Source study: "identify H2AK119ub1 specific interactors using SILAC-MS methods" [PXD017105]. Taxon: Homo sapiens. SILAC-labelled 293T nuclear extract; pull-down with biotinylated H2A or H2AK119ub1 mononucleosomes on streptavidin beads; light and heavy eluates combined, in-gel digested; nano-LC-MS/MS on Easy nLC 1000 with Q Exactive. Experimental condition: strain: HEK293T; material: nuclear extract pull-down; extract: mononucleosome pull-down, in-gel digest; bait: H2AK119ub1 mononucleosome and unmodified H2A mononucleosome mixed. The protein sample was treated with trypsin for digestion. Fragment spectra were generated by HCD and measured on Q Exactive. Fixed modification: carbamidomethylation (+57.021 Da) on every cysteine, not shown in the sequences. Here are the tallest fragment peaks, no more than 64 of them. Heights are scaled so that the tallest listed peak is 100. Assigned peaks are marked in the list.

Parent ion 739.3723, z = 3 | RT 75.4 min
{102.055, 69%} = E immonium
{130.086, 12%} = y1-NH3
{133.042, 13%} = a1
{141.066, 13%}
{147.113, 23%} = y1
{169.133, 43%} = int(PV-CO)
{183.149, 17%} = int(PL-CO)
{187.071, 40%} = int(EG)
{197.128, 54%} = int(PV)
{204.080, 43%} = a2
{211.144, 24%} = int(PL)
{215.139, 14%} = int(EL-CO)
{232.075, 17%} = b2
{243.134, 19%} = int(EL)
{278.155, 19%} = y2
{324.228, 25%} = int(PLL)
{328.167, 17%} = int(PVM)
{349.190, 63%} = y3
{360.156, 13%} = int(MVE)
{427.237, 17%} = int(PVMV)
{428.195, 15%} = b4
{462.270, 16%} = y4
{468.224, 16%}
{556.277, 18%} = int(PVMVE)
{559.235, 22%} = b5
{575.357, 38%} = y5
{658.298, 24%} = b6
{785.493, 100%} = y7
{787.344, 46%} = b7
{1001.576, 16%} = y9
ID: CAPVMVELEGETDPLLIAMK
ID confidence: 0.99
Formula: C96H162N22O31S3
Calculated monoisotopic mass: 2215.0938 Da
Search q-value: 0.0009
Source protein: DNA-directed RNA polymerases I, II, and III subunit RPABC2 (POLR2F, P61218)
Position in protein: 76-95
Observed mass: 2215.095 Da